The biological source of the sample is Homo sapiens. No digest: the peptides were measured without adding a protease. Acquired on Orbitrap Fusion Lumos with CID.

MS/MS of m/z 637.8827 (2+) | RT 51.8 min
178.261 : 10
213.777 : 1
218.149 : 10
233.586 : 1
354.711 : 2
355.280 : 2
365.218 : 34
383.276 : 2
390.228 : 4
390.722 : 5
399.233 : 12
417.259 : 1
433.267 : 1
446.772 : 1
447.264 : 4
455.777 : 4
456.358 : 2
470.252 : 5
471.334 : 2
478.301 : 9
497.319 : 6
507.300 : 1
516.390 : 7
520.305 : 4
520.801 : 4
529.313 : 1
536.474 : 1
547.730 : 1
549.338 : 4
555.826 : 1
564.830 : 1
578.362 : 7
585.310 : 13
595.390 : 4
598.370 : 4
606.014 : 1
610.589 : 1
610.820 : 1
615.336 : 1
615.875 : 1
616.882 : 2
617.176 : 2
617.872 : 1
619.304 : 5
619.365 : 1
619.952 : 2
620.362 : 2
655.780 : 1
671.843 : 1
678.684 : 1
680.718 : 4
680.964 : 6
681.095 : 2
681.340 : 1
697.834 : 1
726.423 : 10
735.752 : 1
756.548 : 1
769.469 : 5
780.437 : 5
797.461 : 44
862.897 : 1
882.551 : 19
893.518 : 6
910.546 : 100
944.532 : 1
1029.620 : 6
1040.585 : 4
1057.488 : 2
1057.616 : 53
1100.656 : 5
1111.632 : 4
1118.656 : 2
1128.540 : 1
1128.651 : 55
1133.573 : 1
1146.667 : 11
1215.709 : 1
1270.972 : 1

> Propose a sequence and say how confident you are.
1. RLINTQAIFAK 99%

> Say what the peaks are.
218.15 → y2
365.22 → y3
478.30 → y4
549.34 → y5
1118.66 → y10
383.28 → b3
497.32 → b4
598.37 → b5
726.42 → b6
797.46 → b7
399.23 → b7++
910.55 → b8
455.78 → b8++
1057.62 → b9
529.31 → b9++
1128.65 → b10
564.83 → b10++
354.71 → b6-H2O++
780.44 → b7-NH3
390.23 → b7-H2O++
390.72 → b7-NH3++
893.52 → b8-NH3
446.77 → b8-H2O++
447.26 → b8-NH3++
1040.59 → b9-NH3
520.31 → b9-H2O++
520.80 → b9-NH3++
1111.63 → b10-NH3
555.83 → b10-H2O++
355.28 → a3
769.47 → a7
882.55 → a8
1029.62 → a9
1100.66 → a10

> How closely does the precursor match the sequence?
Compared with the calculated m/z (637.8826), the error amounts to +0.2 ppm.

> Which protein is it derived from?
Deoxyhypusine synthase (DHPS, P49366), residues 264 to 274.